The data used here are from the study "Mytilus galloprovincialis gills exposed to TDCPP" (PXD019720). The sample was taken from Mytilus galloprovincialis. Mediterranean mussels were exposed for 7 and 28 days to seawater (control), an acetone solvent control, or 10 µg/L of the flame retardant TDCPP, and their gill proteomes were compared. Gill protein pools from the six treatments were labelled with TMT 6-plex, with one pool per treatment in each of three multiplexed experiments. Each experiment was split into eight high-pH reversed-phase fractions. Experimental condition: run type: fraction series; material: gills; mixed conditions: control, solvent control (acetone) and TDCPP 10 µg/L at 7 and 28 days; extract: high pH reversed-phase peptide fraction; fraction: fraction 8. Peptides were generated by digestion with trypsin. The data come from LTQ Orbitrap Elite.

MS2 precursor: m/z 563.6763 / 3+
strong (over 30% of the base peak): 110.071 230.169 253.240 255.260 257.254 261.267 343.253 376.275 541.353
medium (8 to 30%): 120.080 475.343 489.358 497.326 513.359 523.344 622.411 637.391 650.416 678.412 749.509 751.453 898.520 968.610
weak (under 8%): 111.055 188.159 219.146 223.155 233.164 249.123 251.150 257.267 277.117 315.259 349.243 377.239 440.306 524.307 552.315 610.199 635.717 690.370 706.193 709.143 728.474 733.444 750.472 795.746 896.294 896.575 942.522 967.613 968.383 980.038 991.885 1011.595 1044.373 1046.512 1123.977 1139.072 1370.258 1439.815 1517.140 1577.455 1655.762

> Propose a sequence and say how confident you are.
- [TMT6plex]-IPTHLFEFVK[TMT6plex], probability 99%

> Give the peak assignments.
110.071	imm H
120.080	imm F
223.155	internal HL-CO
230.169	cleaved tag
249.123	internal FE-CO
251.150	internal HL
277.117	internal FE
315.259	a(1)
343.253	b(1)
376.275	y(1)
440.306	b(2)
475.343	y(2)
513.359	a(3)
523.344	b(3)-H2O
541.353	b(3)
622.411	y(3)
650.416	a(4)
678.412	b(4)
733.444	y(4)-H2O
751.453	y(4)
898.520	y(5)

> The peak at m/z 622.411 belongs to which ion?
m/z 622.411 is assigned as y(3), that is, the last 3 residues (FVK), charge 1+.